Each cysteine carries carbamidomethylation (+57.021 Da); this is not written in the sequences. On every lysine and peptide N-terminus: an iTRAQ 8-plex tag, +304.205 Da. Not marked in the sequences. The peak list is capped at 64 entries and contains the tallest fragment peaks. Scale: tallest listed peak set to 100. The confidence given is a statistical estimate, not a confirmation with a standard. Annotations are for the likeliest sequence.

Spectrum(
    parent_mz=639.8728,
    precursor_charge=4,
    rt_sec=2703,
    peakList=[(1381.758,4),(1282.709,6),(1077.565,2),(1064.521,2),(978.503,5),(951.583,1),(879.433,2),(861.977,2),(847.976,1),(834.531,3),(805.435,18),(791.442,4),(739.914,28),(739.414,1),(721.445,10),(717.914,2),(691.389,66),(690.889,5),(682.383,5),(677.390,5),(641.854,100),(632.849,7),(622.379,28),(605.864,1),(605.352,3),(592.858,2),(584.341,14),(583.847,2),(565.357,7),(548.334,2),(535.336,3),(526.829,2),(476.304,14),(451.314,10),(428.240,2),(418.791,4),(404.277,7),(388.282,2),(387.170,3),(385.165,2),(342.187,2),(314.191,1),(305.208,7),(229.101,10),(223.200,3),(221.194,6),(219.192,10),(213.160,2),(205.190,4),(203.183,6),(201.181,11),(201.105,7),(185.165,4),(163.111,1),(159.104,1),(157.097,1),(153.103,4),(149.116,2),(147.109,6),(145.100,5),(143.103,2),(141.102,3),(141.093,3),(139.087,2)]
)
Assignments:
451.314  y1
565.357  y2
622.379  y3
721.445  y4
834.531  y5
404.277  b1
418.791  b2++
476.304  b3++
526.829  b4++
584.341  b5++
1282.709  b6
641.854  b6++
1381.758  b7
691.389  b7++
739.914  b8++
805.435  b9++
861.977  b10++
548.334  y2-NH3
605.352  y3-NH3
632.849  b6-H2O++
682.383  b7-H2O++
157.097  int VG
185.165  int LV-CO
201.105  int PM-CO
213.160  int LV
229.101  int PM
305.208  cleaved tag
Shortlist:
1. VKDTDDVPMILVGNK | confident
Modified residues: only the fixed ones; Formula: C92[13C]21H194N27[15N]3O33S; Monoisotopic mass: 2555.4761 Da; Intensity explained: 76%; Bonds covered: 14 of 14; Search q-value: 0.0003; Protein match: small monomeric GTPase (RAP1B, A0A8C2NE26); Protein positions: 103-117; Species: Capra hircus; Neutral mass: 2555.462 Da; Order not fixed by the main ion series: none

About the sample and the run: Species sampled: Capra hircus. Recorded for this sample: strain: Anhui white goat; material: ovary; itraq mix: prepubertal and pubertal ovaries. Protease: trypsin. Measured on Q Exactive HF.